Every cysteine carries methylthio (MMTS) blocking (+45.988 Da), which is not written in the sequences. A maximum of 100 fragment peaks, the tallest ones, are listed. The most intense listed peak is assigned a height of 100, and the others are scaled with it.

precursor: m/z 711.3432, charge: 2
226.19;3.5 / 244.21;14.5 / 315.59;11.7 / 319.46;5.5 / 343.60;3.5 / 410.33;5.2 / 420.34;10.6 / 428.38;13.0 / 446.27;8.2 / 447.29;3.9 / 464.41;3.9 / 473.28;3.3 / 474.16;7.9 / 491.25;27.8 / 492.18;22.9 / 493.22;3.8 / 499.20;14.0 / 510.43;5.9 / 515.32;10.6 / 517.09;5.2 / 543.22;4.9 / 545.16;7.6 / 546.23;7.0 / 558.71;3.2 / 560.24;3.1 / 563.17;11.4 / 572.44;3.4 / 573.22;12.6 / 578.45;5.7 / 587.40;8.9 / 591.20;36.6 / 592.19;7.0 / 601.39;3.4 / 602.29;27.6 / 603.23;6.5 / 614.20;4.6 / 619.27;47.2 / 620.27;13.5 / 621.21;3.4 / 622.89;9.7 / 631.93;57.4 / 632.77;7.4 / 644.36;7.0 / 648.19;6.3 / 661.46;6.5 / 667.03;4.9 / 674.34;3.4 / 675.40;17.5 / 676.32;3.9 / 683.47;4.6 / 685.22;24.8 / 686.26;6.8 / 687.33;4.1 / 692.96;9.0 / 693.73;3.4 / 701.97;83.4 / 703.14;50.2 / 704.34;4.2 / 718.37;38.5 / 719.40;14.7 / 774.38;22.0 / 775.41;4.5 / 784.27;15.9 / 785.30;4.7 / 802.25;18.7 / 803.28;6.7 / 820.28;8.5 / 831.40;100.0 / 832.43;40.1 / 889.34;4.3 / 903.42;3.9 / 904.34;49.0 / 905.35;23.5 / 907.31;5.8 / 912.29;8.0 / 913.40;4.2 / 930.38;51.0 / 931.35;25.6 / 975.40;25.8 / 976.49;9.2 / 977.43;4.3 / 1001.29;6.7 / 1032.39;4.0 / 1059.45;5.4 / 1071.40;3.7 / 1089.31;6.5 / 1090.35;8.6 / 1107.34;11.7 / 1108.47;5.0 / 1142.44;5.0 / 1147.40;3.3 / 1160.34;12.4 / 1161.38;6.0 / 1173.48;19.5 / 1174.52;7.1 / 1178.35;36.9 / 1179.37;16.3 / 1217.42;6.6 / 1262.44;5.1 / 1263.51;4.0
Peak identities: y2 at 244.21; y4 at 428.38; y5 at 515.32; y6 at 602.29; y8 at 774.38; y9 at 831.40; y10 at 930.38; y11 at 1059.45; y13 at 1173.48; y13^2+ at 587.40; b6 at 591.20; b7 at 648.19; b9 at 820.28; b10 at 907.31; b12 at 1107.34; b13 at 1178.35; y2-H2O at 226.19; b5-H2O at 474.16; b6-H2O at 573.22; b9-H2O at 802.25; b10-H2O at 889.34; b13-H2O at 1160.34; a6 at 563.17; precursor-H2O^2+ at 701.97; b6 M+1 at 592.19; y6 M+1 at 603.23; y8 M+1 at 775.41; b9-H2O M+1 at 803.28; y9 M+1 at 832.43; y10 M+1 at 931.35; b12 M+1 at 1108.47; b13-H2O M+1 at 1161.38; y13 M+1 at 1174.52; b13 M+1 at 1179.37
Candidate: CVGGEVGATSSLAPK
Match probability: 99%
Modifications: only the fixed ones | Calculated monoisotopic mass: 1420.6690 Da | Precursor mass error: +2.0 ppm | Intensity explained: 48% | Measured neutral mass: 1420.672 Da | Stretches of unproven order: C1-V2, A8-T9, P14-K15

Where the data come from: The sample was prepared from Bemisia tabaci. Recorded for this sample: material: whole adult insects; medium: cotton seedlings. Protein digestion was performed with trypsin. Data acquired on LTQ Orbitrap Velos. Expect fragment mass errors of up to 0.5 m/z.